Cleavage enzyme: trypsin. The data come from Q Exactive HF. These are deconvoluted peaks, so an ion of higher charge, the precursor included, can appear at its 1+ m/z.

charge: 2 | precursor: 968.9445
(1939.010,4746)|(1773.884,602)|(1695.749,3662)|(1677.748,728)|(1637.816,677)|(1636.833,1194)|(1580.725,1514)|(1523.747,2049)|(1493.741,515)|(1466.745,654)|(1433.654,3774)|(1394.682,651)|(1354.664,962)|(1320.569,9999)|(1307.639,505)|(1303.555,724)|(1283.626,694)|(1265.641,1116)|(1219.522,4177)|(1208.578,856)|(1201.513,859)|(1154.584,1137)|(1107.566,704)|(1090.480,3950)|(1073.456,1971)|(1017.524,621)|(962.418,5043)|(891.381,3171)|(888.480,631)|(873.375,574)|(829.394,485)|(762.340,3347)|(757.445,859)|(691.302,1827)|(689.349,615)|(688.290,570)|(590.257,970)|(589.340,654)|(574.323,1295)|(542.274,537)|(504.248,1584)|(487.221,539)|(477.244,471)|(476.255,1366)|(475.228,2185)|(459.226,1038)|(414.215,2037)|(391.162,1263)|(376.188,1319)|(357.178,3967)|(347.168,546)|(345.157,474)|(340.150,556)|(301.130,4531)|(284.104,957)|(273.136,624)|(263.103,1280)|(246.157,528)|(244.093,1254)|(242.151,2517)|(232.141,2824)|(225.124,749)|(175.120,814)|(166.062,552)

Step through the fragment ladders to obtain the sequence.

Precursor m/z 968.9445 at 2+ works out to 1935.874 Da neutral mass.

y series (read from the C-terminus; start 19.018, water plus a proton):
y1 175.120: +156.102 = R
y2 232.141: +57.021 = G
y3 347.168: +115.027 = D
y4 475.228: +128.060 = Q
y5 590.257: +115.029 = D
y6 691.302: +101.045 = T
y7 762.340: +71.038 = A
y8 891.381: +129.041 = E
y9 962.418: +71.037 = A
y10 1090.480: +128.062 = Q
y11 1219.522: +129.042 = E
y12 1320.569: +101.047 = T
y13 1433.654: +113.085 = L/I
y14 1580.725: +147.071 = F
y15 1695.749: +115.024 = D
Subtract the last y ion from the whole peptide (MH+): 241.13 = a gap, perhaps L/I + Q

b series, N-terminal end first, starting from the mass of a proton (1.007):
b2 242.151: +241.144 = a gap, perhaps L/I + Q
b3 357.178: +115.027 = D
b4 504.248: +147.070 = F

Sequence with mass gaps: [241.144]DFLTEQAEATDQDGR. L stands for leucine or isoleucine, which have the same mass.

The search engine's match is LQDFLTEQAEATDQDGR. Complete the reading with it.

241.144 = LQ (calculated 241.143)
Whole peptide: calculated 1935.881 Da, measured 1935.874.

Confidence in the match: confident, 99%
Ions assigned: y1 (175.120), y2 (232.141), y3 (347.168), y4 (475.228), y5 (590.257), y6 (691.302), y7 (762.340), y8 (891.381), y9 (962.418), y10 (1090.480), y11 (1219.522), y12 (1320.569), y13 (1433.654), y14 (1580.725), y15 (1695.749), b2 (242.151), b3 (357.178), b4 (504.248), y8-H2O (873.375), y10-NH3 (1073.456), y11-H2O (1201.513), y12-NH3 (1303.555), y15-H2O (1677.748), b2-NH3 (225.124), b3-NH3 (340.150), b4-NH3 (487.221), a4 (476.255), int. QD (244.093), int. DF (263.103), int. DFL (376.188), int. QDF (391.162)